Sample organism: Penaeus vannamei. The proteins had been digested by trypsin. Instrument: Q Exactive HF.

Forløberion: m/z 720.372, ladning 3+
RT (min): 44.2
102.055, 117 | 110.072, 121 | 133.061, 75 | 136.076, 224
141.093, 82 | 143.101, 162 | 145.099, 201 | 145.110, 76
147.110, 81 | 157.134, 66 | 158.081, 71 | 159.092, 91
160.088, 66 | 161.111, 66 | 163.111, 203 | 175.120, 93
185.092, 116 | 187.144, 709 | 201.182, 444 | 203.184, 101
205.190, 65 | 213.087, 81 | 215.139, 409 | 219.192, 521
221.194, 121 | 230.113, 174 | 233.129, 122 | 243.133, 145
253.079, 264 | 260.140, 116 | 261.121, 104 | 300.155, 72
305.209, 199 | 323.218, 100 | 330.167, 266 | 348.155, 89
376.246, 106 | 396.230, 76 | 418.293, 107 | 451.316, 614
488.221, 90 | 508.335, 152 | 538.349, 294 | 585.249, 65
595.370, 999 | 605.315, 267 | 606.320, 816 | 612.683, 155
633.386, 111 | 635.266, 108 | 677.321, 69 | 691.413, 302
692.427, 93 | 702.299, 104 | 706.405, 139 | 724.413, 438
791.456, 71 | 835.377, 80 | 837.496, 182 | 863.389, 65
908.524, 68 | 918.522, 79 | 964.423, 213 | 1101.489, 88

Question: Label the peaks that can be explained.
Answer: y1 +K[iTRAQ8plex] 451.316 | y2 +S 538.349 | y3 +G 595.370 | y4 +E 724.413 | y5 +L 837.496 | y6 +A 908.524 | b2 +TL 215.139 | b3 +D 330.167 | b6 +PYS 677.321 | b8 +TG 835.377 | b9 +E 964.423 | y4-18 706.405 | a2 187.144 | internal GEL 300.155 | internal PYS 348.155 | internal PYSTGE 635.266 | immonium E 102.055 | immonium Y 136.076 | intact tag 305.209

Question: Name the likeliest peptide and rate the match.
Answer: TLDPYSTGELSSALEGSK[iTRAQ8plex] - 99%